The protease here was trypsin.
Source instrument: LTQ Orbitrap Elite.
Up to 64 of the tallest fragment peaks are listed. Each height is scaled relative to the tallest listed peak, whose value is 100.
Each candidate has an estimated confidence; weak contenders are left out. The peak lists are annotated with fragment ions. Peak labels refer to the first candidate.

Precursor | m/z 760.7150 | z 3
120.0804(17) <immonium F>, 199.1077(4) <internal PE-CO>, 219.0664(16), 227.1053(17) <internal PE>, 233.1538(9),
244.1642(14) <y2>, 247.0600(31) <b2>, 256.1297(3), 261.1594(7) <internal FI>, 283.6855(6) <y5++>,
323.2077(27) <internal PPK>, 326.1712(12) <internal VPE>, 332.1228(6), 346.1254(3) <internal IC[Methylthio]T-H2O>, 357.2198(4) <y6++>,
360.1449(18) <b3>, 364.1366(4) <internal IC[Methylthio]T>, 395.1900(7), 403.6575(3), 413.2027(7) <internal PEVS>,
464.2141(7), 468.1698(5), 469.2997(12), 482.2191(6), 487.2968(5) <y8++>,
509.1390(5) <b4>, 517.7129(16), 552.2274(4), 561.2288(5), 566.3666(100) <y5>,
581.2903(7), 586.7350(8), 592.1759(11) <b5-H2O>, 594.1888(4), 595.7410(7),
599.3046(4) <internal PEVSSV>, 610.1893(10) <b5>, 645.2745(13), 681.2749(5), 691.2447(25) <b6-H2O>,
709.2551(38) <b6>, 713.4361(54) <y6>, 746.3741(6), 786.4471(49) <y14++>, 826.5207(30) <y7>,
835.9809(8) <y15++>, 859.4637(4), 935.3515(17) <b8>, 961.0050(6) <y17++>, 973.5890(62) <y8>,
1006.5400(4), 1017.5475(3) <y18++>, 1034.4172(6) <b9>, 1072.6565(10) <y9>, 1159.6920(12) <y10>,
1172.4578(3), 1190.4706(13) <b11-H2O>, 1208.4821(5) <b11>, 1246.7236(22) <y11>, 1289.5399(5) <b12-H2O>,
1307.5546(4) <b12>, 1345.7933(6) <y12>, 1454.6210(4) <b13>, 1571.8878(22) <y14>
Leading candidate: PC[Methylthio]IC[Methylthio]TVPEVSSVFIFPPKPK
Estimated probability: 99%
PTMs: methylthio (MMTS) blocking on C2 and methylthio (MMTS) blocking on C4
Chemical formula: C105H166N22O26S4
Calculated monoisotopic mass: 2279.1226 Da
Bonds covered: 14 of 19